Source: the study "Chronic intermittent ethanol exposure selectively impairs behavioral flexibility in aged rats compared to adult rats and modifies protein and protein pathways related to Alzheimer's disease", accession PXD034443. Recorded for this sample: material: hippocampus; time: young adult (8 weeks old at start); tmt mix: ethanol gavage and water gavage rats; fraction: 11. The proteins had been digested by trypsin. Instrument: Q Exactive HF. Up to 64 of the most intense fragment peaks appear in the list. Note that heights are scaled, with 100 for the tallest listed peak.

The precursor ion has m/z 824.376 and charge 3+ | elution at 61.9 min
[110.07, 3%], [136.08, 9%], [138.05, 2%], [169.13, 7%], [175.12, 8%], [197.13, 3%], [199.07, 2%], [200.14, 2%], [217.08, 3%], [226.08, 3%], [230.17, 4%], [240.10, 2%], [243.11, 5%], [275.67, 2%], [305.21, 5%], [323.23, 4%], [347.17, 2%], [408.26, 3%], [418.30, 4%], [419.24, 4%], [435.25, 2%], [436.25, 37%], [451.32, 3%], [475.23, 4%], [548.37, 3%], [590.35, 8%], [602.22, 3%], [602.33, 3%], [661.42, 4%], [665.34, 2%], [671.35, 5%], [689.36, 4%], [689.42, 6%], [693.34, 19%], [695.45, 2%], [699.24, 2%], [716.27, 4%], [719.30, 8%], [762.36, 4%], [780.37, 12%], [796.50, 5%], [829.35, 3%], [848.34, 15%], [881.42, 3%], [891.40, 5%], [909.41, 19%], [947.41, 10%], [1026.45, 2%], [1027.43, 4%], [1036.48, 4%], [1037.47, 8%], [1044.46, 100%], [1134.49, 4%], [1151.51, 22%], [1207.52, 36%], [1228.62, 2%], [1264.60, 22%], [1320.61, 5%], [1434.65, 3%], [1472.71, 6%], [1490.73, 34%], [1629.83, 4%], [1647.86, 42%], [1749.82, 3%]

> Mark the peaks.
y1 +R at 175.12 | y4 +NGE at 475.23 | y6 +DE at 719.30 | y7 +E at 848.34 | y8 +V at 947.41 | y9 +P at 1044.46 | y10 +Y at 1207.52 | y11 +L at 1320.61 | y12 +N at 1434.65 | b1 +(tmtpro)-M at 436.25 | b3 +PC(cam) at 693.34 | b4 +S at 780.37 | b5 +E at 909.41 | b6 +Q at 1037.47 | b7 +N at 1151.51 | b8 +L at 1264.60 | y9-H2O at 1026.45 | y9-NH3 at 1027.43 | b4-H2O at 762.36 | b5-H2O at 891.40 | b7-NH3 at 1134.49 | a1 at 408.26 | a3 at 665.34 | a5 at 881.42 | internal-PV-CO at 169.13 | internal-PV at 197.13 | internal-SE-H2O at 199.07 | internal-SE at 217.08 | internal-QN at 243.11 | internal-PC(cam)SEQ at 602.22 | internal-PC(cam)SEQN at 716.27 | imm Y at 136.08 | intact tag at 305.21

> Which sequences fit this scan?
(tmtpro)-MPC(cam)SEQNLYPVEDENGER (confidence 99%)

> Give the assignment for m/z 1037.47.
m/z 1037.47 is identified as b6, representing the first 6 residues (MPCSEQ), charge 1+.